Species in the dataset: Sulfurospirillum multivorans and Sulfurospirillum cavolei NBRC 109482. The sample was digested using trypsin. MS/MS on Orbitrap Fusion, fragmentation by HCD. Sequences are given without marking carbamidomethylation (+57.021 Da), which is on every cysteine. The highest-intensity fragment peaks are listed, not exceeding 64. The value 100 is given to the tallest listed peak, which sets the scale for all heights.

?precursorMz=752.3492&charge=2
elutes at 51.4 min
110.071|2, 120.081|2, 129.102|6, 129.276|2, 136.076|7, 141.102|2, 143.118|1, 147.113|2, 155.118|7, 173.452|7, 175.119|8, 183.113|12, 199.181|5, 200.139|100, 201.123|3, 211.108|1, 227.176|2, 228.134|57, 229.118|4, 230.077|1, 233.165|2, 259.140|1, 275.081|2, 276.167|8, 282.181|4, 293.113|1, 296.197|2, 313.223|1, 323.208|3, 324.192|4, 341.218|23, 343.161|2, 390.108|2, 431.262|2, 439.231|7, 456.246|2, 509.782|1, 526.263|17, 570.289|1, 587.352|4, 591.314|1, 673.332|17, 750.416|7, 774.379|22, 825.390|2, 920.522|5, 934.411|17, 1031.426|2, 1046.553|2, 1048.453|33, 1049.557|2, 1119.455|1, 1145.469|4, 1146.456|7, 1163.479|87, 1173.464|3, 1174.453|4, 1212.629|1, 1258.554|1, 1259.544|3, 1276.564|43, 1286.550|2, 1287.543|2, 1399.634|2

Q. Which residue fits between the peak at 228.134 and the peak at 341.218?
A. The difference is 113.084, which corresponds to leucine or isoleucine (L/I), residue mass 113.084.

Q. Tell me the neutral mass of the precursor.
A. Evaluating 2 × (m/z − 1.00728) gives 1502.684 Da.

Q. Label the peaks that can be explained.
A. y_1 = 175.119; y_2 = 276.167; y_3 = 439.231; y_4 = 526.263; y_5 = 673.332; y_6 = 774.379; y_7 = 934.411; y_8 = 1048.453; y_9 = 1163.479; y_10 = 1276.564; b_2 = 228.134; b_3 = 341.218; b_4 = 456.246; b_5 = 570.289; y_2-NH3 = 259.140; y_8-NH3 = 1031.426; y_9-H2O = 1145.469; y_9-NH3 = 1146.456; y_10-H2O = 1258.554; y_10-NH3 = 1259.544; b_2-NH3 = 211.108; b_3-H2O = 323.208; b_3-NH3 = 324.192; a_2 = 200.139; a_3 = 313.223; LI-CO internal = 199.181; ID-CO internal = 201.123; LI internal = 227.176; ID internal = 229.118; DN internal = 230.077; NC internal = 275.081; IDN internal = 343.161; DNC internal = 390.108; imm(F) = 120.081; imm(Y) = 136.076

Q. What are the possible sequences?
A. NLIDNCTFSYTR
Conf.: 0.99
Lower-ranked matches: none close

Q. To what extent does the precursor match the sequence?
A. Expected m/z 752.3485; deviation +1.0 ppm.

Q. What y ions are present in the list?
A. y1, y2, y3, y4, y5, y6, y7, y8, y9 and y10.